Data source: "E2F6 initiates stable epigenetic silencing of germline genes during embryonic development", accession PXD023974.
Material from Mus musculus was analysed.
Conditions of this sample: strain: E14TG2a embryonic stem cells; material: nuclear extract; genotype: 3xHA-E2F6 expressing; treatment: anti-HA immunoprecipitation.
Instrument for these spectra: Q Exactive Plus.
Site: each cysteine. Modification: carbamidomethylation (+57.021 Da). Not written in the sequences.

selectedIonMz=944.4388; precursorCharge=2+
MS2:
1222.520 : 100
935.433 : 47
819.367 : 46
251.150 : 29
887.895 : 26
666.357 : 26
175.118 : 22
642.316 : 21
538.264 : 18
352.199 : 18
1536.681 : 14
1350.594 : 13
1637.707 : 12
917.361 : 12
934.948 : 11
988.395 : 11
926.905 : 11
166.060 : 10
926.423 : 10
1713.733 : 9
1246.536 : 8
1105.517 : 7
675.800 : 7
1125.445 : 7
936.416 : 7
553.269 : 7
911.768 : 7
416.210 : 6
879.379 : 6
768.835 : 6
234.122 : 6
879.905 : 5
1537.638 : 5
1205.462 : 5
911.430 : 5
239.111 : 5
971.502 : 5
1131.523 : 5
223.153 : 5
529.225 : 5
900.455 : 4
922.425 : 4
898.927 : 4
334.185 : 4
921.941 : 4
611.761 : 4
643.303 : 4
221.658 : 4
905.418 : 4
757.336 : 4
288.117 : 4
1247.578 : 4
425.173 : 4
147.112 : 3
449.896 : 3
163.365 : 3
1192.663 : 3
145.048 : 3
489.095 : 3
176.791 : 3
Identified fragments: y1 (175.118) | y4 (529.225) | y5 (642.316) | y6 (757.336) | y7 (917.361) | y8 (988.395) | y9 (1125.445) | y10 (1222.520) | y10²⁺ (611.761) | y11 (1350.594) | y11²⁺ (675.800) | y13 (1536.681) | y13²⁺ (768.835) | y14 (1637.707) | y14²⁺ (819.367) | y15²⁺ (887.895) | b2 (251.150) | b3 (352.199) | b5 (538.264) | b6 (666.357) | b8 (900.455) | b9 (971.502) | b10 (1131.523) | b11 (1246.536) | b15 (1713.733) | y10-NH3 (1205.462) | y15-NH3²⁺ (879.379) | b3-H2O (334.185) | a2 (223.153) | p-H2O²⁺ (935.433) | int(HT) (239.111) | int(TGE) (288.117) | int(TGEK) (416.210) | int(HTGE) (425.173)
Likeliest peptide: IHTGEKPHACDICGHR
Confidence: 99%
Mods: only the fixed ones; Calculated mass: 1886.8628 Da; Backbone bonds with an ion: 12 of 15; Source protein: Zinc finger and SCAN domain-containing protein 10 (Zscan10, Q3URR7); Location: 658-673; Protein's organism: Mus musculus; Order not shown by the fragments: G4-E5, C13-H15